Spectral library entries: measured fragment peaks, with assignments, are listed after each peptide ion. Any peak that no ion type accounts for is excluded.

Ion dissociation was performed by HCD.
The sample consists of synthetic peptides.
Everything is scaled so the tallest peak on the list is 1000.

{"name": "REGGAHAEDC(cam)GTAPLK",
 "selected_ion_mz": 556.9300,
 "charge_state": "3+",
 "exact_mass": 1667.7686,
 "data": {"110.071": [393, "immonium H"],"129.102": [197, "y1-H2O"],"130.086": [194, "y1-NH3"],"147.113": [327, "y1"],"173.092": [28, "int(TA)"],"183.149": [144, "int(PL-CO)"],"201.086": [31, "int(AE)"],"211.144": [86, "int(PL)"],"260.197": [102, "y2"],"304.649": [850, "b6++"],"339.239": [37, "y3-H2O"],"340.167": [285, "b7++"],"357.250": [527, "y3"],"400.197": [32, "b4"],"404.688": [233, "b8++"],"428.287": [94, "y4"],"443.236": [168, "a5"],"462.202": [322, "b9++"],"471.231": [684, "b5"],"529.334": [26, "y5"],"542.217": [145, "b10++"],"550.927": [117, "prec-H2O+++"],"561.724": [31, "b11-H2O++"],"570.728": [262, "b11++"],"580.297": [70, "a6"],"586.357": [94, "y6"],"608.290": [269, "b6"],"612.247": [1000, "b12-H2O++"],"621.252": [396, "b12++"],"647.765": [367, "b13-H2O++"],"651.336": [26, "a7"],"656.770": [383, "b13++"],"679.327": [76, "b7"],"746.386": [137, "y7"],"808.370": [55, "b8"],"861.414": [163, "y8"],"923.397": [73, "b9"],"972.448": [39, "y9-H2O"],"990.457": [155, "y9"],"1061.495": [141, "y10"],"1312.531": [36, "b13"]}}
Reliability: 0.99

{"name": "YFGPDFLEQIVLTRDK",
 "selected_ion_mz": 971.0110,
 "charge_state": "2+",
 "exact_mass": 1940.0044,
 "data": {"120.081": [52, "immonium F"],"136.076": [122, "immonium Y"],"147.113": [30, "y1"],"213.086": [41, "int(PD)"],"262.139": [42, "y2"],"270.109": [122, "int(GPD)"],"283.144": [344, "a2"],"311.139": [132, "b2"],"360.155": [54, "int(PDF)"],"368.160": [85, "b3"],"417.178": [96, "int(FGPD)"],"418.241": [116, "y3"],"502.264": [71, "y4-NH3"],"519.289": [233, "y4"],"562.228": [64, "b5-H2O"],"580.239": [90, "b5"],"632.374": [388, "y5"],"681.399": [84, "y11++"],"709.292": [37, "b6-H2O"],"727.309": [52, "b6"],"731.442": [342, "y6"],"778.917": [33, "y13-NH3++"],"787.438": [334, "y13++"],"806.940": [65, "y14-H2O++"],"807.436": [85, "y14-NH3++"],"812.396": [48, "a7"],"815.945": [1000, "y14++"],"840.387": [60, "b7"],"844.524": [194, "y7"],"889.478": [268, "y15++"],"955.558": [39, "y8-NH3"],"962.006": [102, "prec-H2O++"],"962.502": [175, "prec-NH3++"],"1083.614": [32, "y9-H2O"],"1084.601": [32, "y9-NH3"],"1101.627": [414, "y9"],"1210.594": [48, "b10"],"1214.715": [262, "y10"],"1309.656": [46, "b11"],"1361.781": [147, "y11"],"1476.805": [46, "y12"],"1573.865": [54, "y13"],"1630.885": [151, "y14"]}}
Reliability: 0.99

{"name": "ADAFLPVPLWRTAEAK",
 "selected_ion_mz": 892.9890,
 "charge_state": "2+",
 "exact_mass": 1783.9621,
 "data": {"120.081": [107, "immonium F"],"129.102": [53, "y1-H2O"],"130.086": [21, "y1-NH3"],"147.113": [43, "y1"],"169.134": [81, "int(PV-CO)"],"183.149": [18, "int(LP-CO)"],"187.071": [55, "b2"],"191.118": [46, "int(AF-CO)"],"197.128": [32, "int(PV)"],"211.144": [36, "int(LP)"],"218.150": [49, "y2"],"219.113": [50, "int(AF)"],"230.115": [25, "a3"],"233.165": [24, "int(FL-CO)"],"258.108": [395, "b3"],"261.159": [22, "int(FL)"],"332.197": [26, "int(AFL)"],"334.139": [80, "int(DAF)"],"377.182": [203, "a4"],"405.176": [169, "b4"],"447.225": [51, "int(DAFL)"],"490.266": [62, "a5"],"518.259": [37, "b5"],"536.301": [209, "y9++"],"585.839": [21, "y10++"],"634.364": [65, "y11++"],"675.377": [23, "y6"],"690.904": [29, "y12++"],"861.456": [35, "y7"],"974.535": [19, "y8"],"1053.594": [18, "y9-H2O"],"1054.563": [42, "y9-NH3"],"1071.594": [430, "y9"],"1170.672": [42, "y10"],"1249.708": [30, "y11-H2O"],"1250.679": [55, "y11-NH3"],"1267.716": [1000, "y11"],"1380.798": [83, "y12"]}}
Reliability: 0.99

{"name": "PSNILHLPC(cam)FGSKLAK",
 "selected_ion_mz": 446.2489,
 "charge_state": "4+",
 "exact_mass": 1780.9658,
 "data": {"110.071": [384, "immonium H"],"120.081": [376, "immonium F"],"129.102": [303, "y1-H2O"],"130.086": [120, "y1-NH3"],"147.113": [191, "y1"],"157.097": [89, "a2"],"185.092": [60, "b2"],"200.139": [68, "y2-H2O"],"202.082": [174, "int(SN)"],"218.150": [112, "y2"],"223.156": [107, "int(LH-CO)"],"230.096": [84, "int(PC(cam)-CO)"],"251.150": [252, "int(LH)"],"258.090": [138, "int(PC(cam))"],"299.135": [146, "b3"],"315.168": [59, "int(SNI)"],"331.234": [104, "y3"],"331.685": [612, "b6++"],"364.234": [117, "int(ILH)"],"384.224": [134, "a4"],"388.226": [162, "b7++"],"412.219": [335, "b4"],"419.898": [99, "y11+++"],"420.227": [68, "int(FGSK)"],"441.996": [63, "prec-NH3++++"],"442.245": [59, "prec-NH3++++ M+1"],"455.744": [82, "y8++"],"459.328": [53, "y4"],"495.266": [81, "y9-H2O++"],"497.308": [61, "a5"],"504.271": [1000, "y9++"],"508.272": [57, "b5-NH3"],"516.767": [123, "b9++"],"525.304": [230, "b5"],"552.302": [78, "y10-NH3++"],"560.812": [201, "y10++"],"562.312": [220, "y15+++"],"603.384": [274, "y6"],"629.342": [166, "y11++"],"634.366": [61, "a6"],"662.362": [290, "b6"],"685.884": [104, "y12++"],"742.425": [65, "y13++"],"742.928": [94, "y13++ M+1"],"750.454": [227, "y7"],"775.445": [95, "b7"],"910.480": [142, "y8"],"1007.536": [222, "y9"]}}
Reliability: 0.99

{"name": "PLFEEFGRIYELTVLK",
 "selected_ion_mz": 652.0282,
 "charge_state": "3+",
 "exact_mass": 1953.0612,
 "data": {"120.081": [123, "immonium F"],"129.102": [217, "y1-H2O"],"130.086": [159, "y1-NH3"],"136.076": [36, "immonium Y"],"147.113": [317, "y1"],"183.149": [1000, "a2"],"201.123": [23, "int(TV)"],"211.144": [427, "b2"],"233.165": [89, "int(LF-CO)"],"242.186": [59, "y2-H2O"],"249.124": [46, "int(FE-CO)"],"260.197": [371, "y2"],"261.160": [54, "int(LF)"],"277.119": [79, "int(FE)"],"293.113": [24, "int(YE)"],"358.212": [63, "b3"],"359.264": [73, "y3"],"460.314": [58, "y4"],"487.255": [32, "b4"],"488.749": [27, "b8++"],"573.396": [46, "y5"],"596.359": [29, "y10++"],"616.300": [32, "b5"],"669.894": [74, "y11++"],"691.343": [124, "b11++"],"702.440": [22, "y6"],"734.411": [109, "y12++"],"747.885": [38, "b12++"],"789.406": [89, "b13-H2O++"],"789.908": [109, "b13-H2O++ M+1"],"798.934": [164, "y13++"],"863.461": [26, "y14-H2O++"],"863.962": [31, "y14-NH3++"],"865.508": [26, "y7"],"872.470": [611, "y14++"],"929.013": [237, "y15++"]}}
Reliability: 0.99

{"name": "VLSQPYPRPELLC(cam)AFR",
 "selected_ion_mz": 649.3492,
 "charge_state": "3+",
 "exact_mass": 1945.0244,
 "data": {"120.081": [10, "immonium F"],"175.119": [10, "y1"],"185.165": [223, "a2"],"198.088": [12, "int(SQ-H2O)"],"201.124": [11, "int(LS)"],"213.160": [151, "b2"],"216.098": [51, "int(SQ)"],"233.129": [11, "int(PY-CO)"],"261.123": [11, "int(PY)"],"300.190": [23, "b3"],"410.241": [19, "b4-H2O"],"428.250": [11, "b4"],"553.255": [12, "y4"],"621.326": [16, "y10-NH3++"],"629.840": [88, "y10++"],"643.341": [20, "prec-H2O+++"],"711.370": [36, "y11++"],"759.898": [1000, "y12++"],"814.926": [14, "y13-H2O++"],"815.418": [42, "y13-NH3++"],"823.927": [67, "y13++"],"858.439": [18, "y14-H2O++"],"858.932": [44, "y14-NH3++"],"867.444": [787, "y14++"],"923.987": [99, "y15++"],"1005.526": [15, "y8"]}}
Reliability: 0.99